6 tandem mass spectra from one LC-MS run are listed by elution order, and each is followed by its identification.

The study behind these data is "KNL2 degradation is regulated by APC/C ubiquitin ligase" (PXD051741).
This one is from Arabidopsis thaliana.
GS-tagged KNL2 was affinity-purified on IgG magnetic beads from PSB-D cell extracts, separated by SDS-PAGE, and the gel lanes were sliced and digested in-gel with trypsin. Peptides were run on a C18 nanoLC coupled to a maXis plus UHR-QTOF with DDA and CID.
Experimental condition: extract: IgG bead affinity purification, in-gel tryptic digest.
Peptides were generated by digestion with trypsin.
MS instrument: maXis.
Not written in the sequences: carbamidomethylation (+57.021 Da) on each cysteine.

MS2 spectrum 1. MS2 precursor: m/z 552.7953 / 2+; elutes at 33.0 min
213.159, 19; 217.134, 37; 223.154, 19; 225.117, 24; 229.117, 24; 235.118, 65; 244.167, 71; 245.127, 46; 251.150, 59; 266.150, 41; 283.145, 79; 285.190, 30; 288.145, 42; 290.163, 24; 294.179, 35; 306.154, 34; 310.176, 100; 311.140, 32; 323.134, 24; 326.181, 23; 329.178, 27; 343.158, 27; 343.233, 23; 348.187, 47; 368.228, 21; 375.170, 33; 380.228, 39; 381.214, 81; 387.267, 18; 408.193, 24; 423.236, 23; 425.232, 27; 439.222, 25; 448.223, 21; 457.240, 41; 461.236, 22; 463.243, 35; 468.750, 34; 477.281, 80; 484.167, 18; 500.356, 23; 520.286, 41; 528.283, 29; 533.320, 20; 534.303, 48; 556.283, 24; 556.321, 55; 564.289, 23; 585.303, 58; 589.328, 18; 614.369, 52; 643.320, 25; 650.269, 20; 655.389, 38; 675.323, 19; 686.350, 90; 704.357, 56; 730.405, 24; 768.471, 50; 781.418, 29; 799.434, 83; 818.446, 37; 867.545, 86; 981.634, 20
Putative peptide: APHLTGFSFK (0.99)
Modifications: none; Elemental formula: C53H77N13O13; Precursor error: -0.3 ppm; Intensity explained: 23%; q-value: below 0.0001; Neutral mass: 1103.576 Da
Annotation:
213.159, 19 none; 217.134, 37 none; 223.154, 19 none; 225.117, 24 none; 229.117, 24 none; 235.118, 65 none; 244.167, 71 none; 245.127, 46 none; 251.150, 59 none; 266.150, 41 none; 283.145, 79 none; 285.190, 30 none; 288.145, 42 b3-H2O; 290.163, 24 none; 294.179, 35 y2; 306.154, 34 b3; 310.176, 100 none; 311.140, 32 none; 323.134, 24 none; 326.181, 23 none; 329.178, 27 none; 343.158, 27 none; 343.233, 23 none; 348.187, 47 none; 368.228, 21 none; 375.170, 33 none; 380.228, 39 none; 381.214, 81 y3; 387.267, 18 none; 408.193, 24 none; 423.236, 23 none; 425.232, 27 none; 439.222, 25 none; 448.223, 21 none; 457.240, 41 none; 461.236, 22 none; 463.243, 35 none; 468.750, 34 y8 2+; 477.281, 80 none; 484.167, 18 none; 500.356, 23 none; 520.286, 41 b5; 528.283, 29 y4; 533.320, 20 none; 534.303, 48 none; 556.283, 24 none; 556.321, 55 none; 564.289, 23 none; 585.303, 58 y5; 589.328, 18 none; 614.369, 52 none; 643.320, 25 none; 650.269, 20 none; 655.389, 38 none; 675.323, 19 none; 686.350, 90 y6; 704.357, 56 none; 730.405, 24 none; 768.471, 50 none; 781.418, 29 y7-H2O; 799.434, 83 y7; 818.446, 37 none; 867.545, 86 none; 981.634, 20 none

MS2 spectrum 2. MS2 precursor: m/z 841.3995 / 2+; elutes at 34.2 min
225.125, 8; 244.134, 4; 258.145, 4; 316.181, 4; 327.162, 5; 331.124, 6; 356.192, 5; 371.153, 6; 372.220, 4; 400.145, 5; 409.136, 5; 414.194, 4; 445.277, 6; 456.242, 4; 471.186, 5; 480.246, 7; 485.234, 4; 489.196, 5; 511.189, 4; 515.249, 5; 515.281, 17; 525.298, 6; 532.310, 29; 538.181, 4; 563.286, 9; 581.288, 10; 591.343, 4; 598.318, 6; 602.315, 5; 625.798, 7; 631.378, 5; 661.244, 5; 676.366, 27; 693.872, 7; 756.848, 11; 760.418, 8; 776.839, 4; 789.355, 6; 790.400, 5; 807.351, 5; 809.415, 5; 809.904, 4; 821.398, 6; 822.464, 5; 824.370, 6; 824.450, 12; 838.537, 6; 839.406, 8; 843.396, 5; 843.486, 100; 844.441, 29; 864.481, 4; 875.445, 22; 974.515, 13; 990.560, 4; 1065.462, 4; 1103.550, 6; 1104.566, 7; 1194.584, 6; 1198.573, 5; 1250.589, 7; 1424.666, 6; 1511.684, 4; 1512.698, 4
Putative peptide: AVSSSM(ox)EVDEVSQGLK (0.99)
Modifications: oxidation on M6; Elemental formula: C68H116N18O29S; Precursor error: -1.9 ppm; Intensity explained: 29%; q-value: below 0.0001; Neutral mass: 1680.784 Da
Annotation:
225.125, 8 none; 244.134, 4 none; 258.145, 4 b3; 316.181, 4 none; 327.162, 5 b4-H2O; 331.124, 6 none; 356.192, 5 none; 371.153, 6 none; 372.220, 4 none; 400.145, 5 none; 409.136, 5 SSSM(ox) internal; 414.194, 4 b5-H2O; 445.277, 6 y4; 456.242, 4 none; 471.186, 5 none; 480.246, 7 none; 485.234, 4 none; 489.196, 5 none; 511.189, 4 none; 515.249, 5 b6-CH4SO; 515.281, 17 y5-NH3; 525.298, 6 none; 532.310, 29 y5; 538.181, 4 none; 563.286, 9 none; 581.288, 10 none; 591.343, 4 none; 598.318, 6 none; 602.315, 5 none; 625.798, 7 y11 2+; 631.378, 5 y6; 661.244, 5 none; 676.366, 27 none; 693.872, 7 none; 756.848, 11 none; 760.418, 8 y7; 776.839, 4 none; 789.355, 6 none; 790.400, 5 none; 807.351, 5 b8; 809.415, 5 none; 809.904, 4 none; 821.398, 6 none; 822.464, 5 none; 824.370, 6 none; 824.450, 12 none; 838.537, 6 none; 839.406, 8 none; 843.396, 5 none; 843.486, 100 none; 844.441, 29 none; 864.481, 4 none; 875.445, 22 y8; 974.515, 13 y9; 990.560, 4 none; 1065.462, 4 none; 1103.550, 6 y10; 1104.566, 7 none; 1194.584, 6 none; 1198.573, 5 none; 1250.589, 7 y11; 1424.666, 6 y13; 1511.684, 4 y14; 1512.698, 4 y14 iso1

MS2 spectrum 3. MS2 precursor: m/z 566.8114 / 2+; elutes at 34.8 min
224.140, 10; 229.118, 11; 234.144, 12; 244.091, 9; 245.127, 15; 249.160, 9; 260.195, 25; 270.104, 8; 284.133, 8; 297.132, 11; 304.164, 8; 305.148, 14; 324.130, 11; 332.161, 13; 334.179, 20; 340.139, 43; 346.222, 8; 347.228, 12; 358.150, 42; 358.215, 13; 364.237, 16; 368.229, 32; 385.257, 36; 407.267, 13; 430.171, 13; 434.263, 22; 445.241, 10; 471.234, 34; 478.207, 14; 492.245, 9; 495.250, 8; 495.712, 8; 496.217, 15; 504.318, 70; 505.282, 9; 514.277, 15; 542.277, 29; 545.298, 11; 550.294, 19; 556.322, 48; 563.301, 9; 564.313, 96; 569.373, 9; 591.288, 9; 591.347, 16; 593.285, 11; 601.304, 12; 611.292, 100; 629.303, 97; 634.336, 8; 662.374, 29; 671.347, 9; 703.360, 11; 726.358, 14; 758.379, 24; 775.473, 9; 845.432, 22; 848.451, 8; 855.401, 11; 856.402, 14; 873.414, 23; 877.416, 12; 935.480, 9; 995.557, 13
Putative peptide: HGYLASPFLK (0.99)
Modifications: none; Elemental formula: C55H81N13O13; Precursor error: +0.5 ppm; Intensity explained: 53%; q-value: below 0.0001; Neutral mass: 1131.608 Da
Annotation:
224.140, 10 none; 229.118, 11 none; 234.144, 12 none; 244.091, 9 none; 245.127, 15 PF internal; 249.160, 9 none; 260.195, 25 y2; 270.104, 8 none; 284.133, 8 none; 297.132, 11 none; 304.164, 8 none; 305.148, 14 none; 324.130, 11 none; 332.161, 13 SPF internal; 334.179, 20 GYL internal; 340.139, 43 b3-H2O; 346.222, 8 none; 347.228, 12 none; 358.150, 42 b3; 358.215, 13 PFL internal; 364.237, 16 none; 368.229, 32 none; 385.257, 36 none; 407.267, 13 y3; 430.171, 13 none; 434.263, 22 none; 445.241, 10 SPFL internal; 471.234, 34 b4; 478.207, 14 none; 492.245, 9 none; 495.250, 8 none; 495.712, 8 none; 496.217, 15 none; 504.318, 70 y4; 505.282, 9 none; 514.277, 15 a5; 542.277, 29 b5; 545.298, 11 none; 550.294, 19 none; 556.322, 48 none; 563.301, 9 none; 564.313, 96 none; 569.373, 9 none; 591.288, 9 none; 591.347, 16 y5; 593.285, 11 none; 601.304, 12 a6; 611.292, 100 b6-H2O; 629.303, 97 b6; 634.336, 8 none; 662.374, 29 y6; 671.347, 9 none; 703.360, 11 none; 726.358, 14 b7; 758.379, 24 none; 775.473, 9 y7; 845.432, 22 a8; 848.451, 8 none; 855.401, 11 b8-H2O; 856.402, 14 none; 873.414, 23 b8; 877.416, 12 none; 935.480, 9 none; 995.557, 13 y9

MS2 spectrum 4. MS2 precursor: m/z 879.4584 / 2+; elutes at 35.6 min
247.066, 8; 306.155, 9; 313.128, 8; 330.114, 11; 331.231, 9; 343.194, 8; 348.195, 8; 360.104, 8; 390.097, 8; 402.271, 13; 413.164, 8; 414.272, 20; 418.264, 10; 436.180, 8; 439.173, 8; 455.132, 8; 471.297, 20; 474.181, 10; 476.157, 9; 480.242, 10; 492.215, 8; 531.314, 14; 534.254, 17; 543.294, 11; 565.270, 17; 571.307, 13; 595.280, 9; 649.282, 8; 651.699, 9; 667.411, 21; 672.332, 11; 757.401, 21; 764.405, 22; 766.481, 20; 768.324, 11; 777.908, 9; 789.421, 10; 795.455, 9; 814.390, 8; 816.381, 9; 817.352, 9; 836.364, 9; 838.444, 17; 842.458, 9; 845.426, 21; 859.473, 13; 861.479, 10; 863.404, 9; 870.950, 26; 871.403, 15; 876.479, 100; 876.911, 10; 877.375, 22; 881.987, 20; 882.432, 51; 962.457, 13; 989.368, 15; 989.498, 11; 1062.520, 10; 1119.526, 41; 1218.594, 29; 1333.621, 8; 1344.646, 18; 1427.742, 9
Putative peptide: RKEEEMIELEGPLGK (0.90)
Modifications: none; Elemental formula: C75H128N20O26S; Precursor error: -0.4 ppm; Intensity explained: 13%; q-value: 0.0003; Neutral mass: 1756.902 Da
Annotation:
247.066, 8 none; 306.155, 9 none; 313.128, 8 none; 330.114, 11 none; 331.231, 9 none; 343.194, 8 none; 348.195, 8 none; 360.104, 8 none; 390.097, 8 none; 402.271, 13 none; 413.164, 8 none; 414.272, 20 y4; 418.264, 10 none; 436.180, 8 none; 439.173, 8 none; 455.132, 8 none; 471.297, 20 y5; 474.181, 10 none; 476.157, 9 none; 480.242, 10 none; 492.215, 8 none; 531.314, 14 none; 534.254, 17 none; 543.294, 11 b4; 565.270, 17 none; 571.307, 13 none; 595.280, 9 none; 649.282, 8 none; 651.699, 9 none; 667.411, 21 none; 672.332, 11 b5; 757.401, 21 none; 764.405, 22 none; 766.481, 20 none; 768.324, 11 none; 777.908, 9 b13 2+; 789.421, 10 none; 795.455, 9 none; 814.390, 8 none; 816.381, 9 none; 817.352, 9 none; 836.364, 9 none; 838.444, 17 none; 842.458, 9 y8; 845.426, 21 none; 859.473, 13 none; 861.479, 10 none; 863.404, 9 none; 870.950, 26 prec-NH3 2+; 871.403, 15 none; 876.479, 100 none; 876.911, 10 none; 877.375, 22 none; 881.987, 20 none; 882.432, 51 none; 962.457, 13 none; 989.368, 15 none; 989.498, 11 none; 1062.520, 10 none; 1119.526, 41 none; 1218.594, 29 none; 1333.621, 8 none; 1344.646, 18 b11; 1427.742, 9 none

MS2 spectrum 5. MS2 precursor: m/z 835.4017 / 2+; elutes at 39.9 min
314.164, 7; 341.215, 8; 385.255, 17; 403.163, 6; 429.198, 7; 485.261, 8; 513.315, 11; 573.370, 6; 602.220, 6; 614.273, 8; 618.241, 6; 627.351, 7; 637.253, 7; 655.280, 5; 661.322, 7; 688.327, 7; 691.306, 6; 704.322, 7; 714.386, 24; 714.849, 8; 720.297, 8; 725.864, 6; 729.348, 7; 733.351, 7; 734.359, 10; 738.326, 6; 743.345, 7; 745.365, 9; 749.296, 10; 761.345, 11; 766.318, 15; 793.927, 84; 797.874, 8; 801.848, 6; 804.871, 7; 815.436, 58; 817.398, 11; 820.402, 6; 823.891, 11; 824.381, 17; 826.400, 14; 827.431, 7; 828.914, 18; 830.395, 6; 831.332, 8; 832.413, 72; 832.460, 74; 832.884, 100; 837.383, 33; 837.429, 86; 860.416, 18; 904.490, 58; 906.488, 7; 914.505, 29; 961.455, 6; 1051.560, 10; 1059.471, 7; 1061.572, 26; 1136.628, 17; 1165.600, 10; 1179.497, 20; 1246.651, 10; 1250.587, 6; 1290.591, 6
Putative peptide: AMTSNNFPSM(ox)SVVLR (0.90)
Modifications: oxidation on M10; Elemental formula: C70H116N20O23S2; Precursor error: -4.5 ppm; Intensity explained: 13%; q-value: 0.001; Neutral mass: 1668.789 Da
Annotation:
314.164, 7 none; 341.215, 8 none; 385.255, 17 none; 403.163, 6 none; 429.198, 7 none; 485.261, 8 none; 513.315, 11 none; 573.370, 6 y5; 602.220, 6 b6-NH3; 614.273, 8 none; 618.241, 6 none; 627.351, 7 none; 637.253, 7 none; 655.280, 5 none; 661.322, 7 none; 688.327, 7 none; 691.306, 6 none; 704.322, 7 none; 714.386, 24 none; 714.849, 8 none; 720.297, 8 none; 725.864, 6 none; 729.348, 7 none; 733.351, 7 none; 734.359, 10 y13 2+; 738.326, 6 a7; 743.345, 7 none; 745.365, 9 none; 749.296, 10 b7-NH3; 761.345, 11 none; 766.318, 15 b7; 793.927, 84 none; 797.874, 8 none; 801.848, 6 none; 804.871, 7 none; 815.436, 58 none; 817.398, 11 none; 820.402, 6 none; 823.891, 11 none; 824.381, 17 none; 826.400, 14 prec-H2O 2+; 827.431, 7 none; 828.914, 18 none; 830.395, 6 none; 831.332, 8 none; 832.413, 72 none; 832.460, 74 none; 832.884, 100 none; 837.383, 33 none; 837.429, 86 none; 860.416, 18 none; 904.490, 58 y8; 906.488, 7 none; 914.505, 29 none; 961.455, 6 none; 1051.560, 10 y9; 1059.471, 7 none; 1061.572, 26 none; 1136.628, 17 none; 1165.600, 10 y10; 1179.497, 20 none; 1246.651, 10 none; 1250.587, 6 none; 1290.591, 6 none

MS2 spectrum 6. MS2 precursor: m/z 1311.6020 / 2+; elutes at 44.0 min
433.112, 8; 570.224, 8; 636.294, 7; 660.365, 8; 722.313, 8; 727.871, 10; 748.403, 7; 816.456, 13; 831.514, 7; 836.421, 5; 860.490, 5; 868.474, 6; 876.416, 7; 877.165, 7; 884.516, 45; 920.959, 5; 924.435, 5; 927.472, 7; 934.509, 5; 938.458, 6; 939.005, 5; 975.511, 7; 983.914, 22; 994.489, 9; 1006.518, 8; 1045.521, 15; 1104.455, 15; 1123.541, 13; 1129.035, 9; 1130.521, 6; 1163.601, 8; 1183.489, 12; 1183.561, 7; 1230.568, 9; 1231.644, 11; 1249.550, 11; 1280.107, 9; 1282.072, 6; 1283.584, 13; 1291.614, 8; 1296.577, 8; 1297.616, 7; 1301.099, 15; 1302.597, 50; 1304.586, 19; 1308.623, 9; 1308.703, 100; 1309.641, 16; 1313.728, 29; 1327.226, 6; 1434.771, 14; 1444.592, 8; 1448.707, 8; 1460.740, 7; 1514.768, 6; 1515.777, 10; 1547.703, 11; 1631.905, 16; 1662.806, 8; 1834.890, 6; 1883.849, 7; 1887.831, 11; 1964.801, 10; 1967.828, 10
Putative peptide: FTSSM(ox)AFGSATGQTEQDLSSANQLK (0.90)
Modifications: oxidation on M5; Elemental formula: C109H172N30O43S; Precursor error: -0.8 ppm; Intensity explained: 13%; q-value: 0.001; Neutral mass: 2621.189 Da
Annotation:
433.112, 8 none; 570.224, 8 b5; 636.294, 7 none; 660.365, 8 y6; 722.313, 8 none; 727.871, 10 none; 748.403, 7 none; 816.456, 13 none; 831.514, 7 none; 836.421, 5 none; 860.490, 5 y8; 868.474, 6 none; 876.416, 7 none; 877.165, 7 none; 884.516, 45 none; 920.959, 5 none; 924.435, 5 none; 927.472, 7 none; 934.509, 5 none; 938.458, 6 none; 939.005, 5 none; 975.511, 7 y9; 983.914, 22 none; 994.489, 9 none; 1006.518, 8 none; 1045.521, 15 none; 1104.455, 15 b11; 1123.541, 13 none; 1129.035, 9 none; 1130.521, 6 none; 1163.601, 8 none; 1183.489, 12 none; 1183.561, 7 none; 1230.568, 9 none; 1231.644, 11 none; 1249.550, 11 none; 1280.107, 9 none; 1282.072, 6 none; 1283.584, 13 none; 1291.614, 8 none; 1296.577, 8 none; 1297.616, 7 none; 1301.099, 15 none; 1302.597, 50 prec-H2O 2+; 1304.586, 19 none; 1308.623, 9 none; 1308.703, 100 none; 1309.641, 16 none; 1313.728, 29 none; 1327.226, 6 none; 1434.771, 14 none; 1444.592, 8 none; 1448.707, 8 none; 1460.740, 7 none; 1514.768, 6 none; 1515.777, 10 none; 1547.703, 11 none; 1631.905, 16 none; 1662.806, 8 none; 1834.890, 6 y18; 1883.849, 7 none; 1887.831, 11 none; 1964.801, 10 none; 1967.828, 10 none